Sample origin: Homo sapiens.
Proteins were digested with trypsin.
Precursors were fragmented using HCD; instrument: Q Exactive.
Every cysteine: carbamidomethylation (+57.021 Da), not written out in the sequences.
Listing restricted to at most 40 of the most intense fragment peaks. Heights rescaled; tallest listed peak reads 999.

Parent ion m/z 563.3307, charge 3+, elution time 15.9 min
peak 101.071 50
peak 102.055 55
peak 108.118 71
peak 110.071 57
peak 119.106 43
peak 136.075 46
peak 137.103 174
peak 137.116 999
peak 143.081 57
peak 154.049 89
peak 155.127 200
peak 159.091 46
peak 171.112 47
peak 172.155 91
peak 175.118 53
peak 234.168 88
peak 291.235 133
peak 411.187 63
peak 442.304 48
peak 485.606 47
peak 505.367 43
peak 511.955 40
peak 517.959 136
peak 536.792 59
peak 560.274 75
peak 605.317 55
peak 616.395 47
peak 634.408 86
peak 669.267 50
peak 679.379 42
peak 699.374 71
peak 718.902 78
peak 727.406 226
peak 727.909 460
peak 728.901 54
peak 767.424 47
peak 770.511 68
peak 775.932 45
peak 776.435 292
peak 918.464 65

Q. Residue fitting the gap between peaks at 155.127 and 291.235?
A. The two peaks differ by 136.108; this matches lysine (K) with a heavy SILAC label, residue mass 136.109.

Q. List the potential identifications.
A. K[+8.0142]PPTDEELK[+8.0142]ETIK[+8.0142]K[+8.0142]
Certainty: almost certain, 99%

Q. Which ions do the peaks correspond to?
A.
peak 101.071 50 [?]
peak 102.055 55 [imm E]
peak 108.118 71 [?]
peak 110.071 57 [?]
peak 119.106 43 [?]
peak 136.075 46 [?]
peak 137.103 174 [?]
peak 137.116 999 [y_1-H2O]
peak 143.081 57 [?]
peak 154.049 89 [?]
peak 155.127 200 [y_1]
peak 159.091 46 [?]
peak 171.112 47 [?]
peak 172.155 91 [?]
peak 175.118 53 [?]
peak 234.168 88 [b_2]
peak 291.235 133 [y_2]
peak 411.187 63 [internal-PPTD]
peak 442.304 48 [y_7(2+)]
peak 485.606 47 [y_12(3+)]
peak 505.367 43 [y_4]
peak 511.955 40 [?]
peak 517.959 136 [y_13(3+)]
peak 536.792 59 [?]
peak 560.274 75 [?]
peak 605.317 55 [?]
peak 616.395 47 [y_5-H2O]
peak 634.408 86 [y_5]
peak 669.267 50 [internal-PPTDEE]
peak 679.379 42 [y_11(2+)]
peak 699.374 71 [b_12(2+)]
peak 718.902 78 [y_12-H2O(2+)]
peak 727.406 226 [?]
peak 727.909 460 [y_12(2+)]
peak 728.901 54 [?]
peak 767.424 47 [b_13(2+)]
peak 770.511 68 [y_6]
peak 775.932 45 [?]
peak 776.435 292 [y_13(2+)]
peak 918.464 65 [b_8]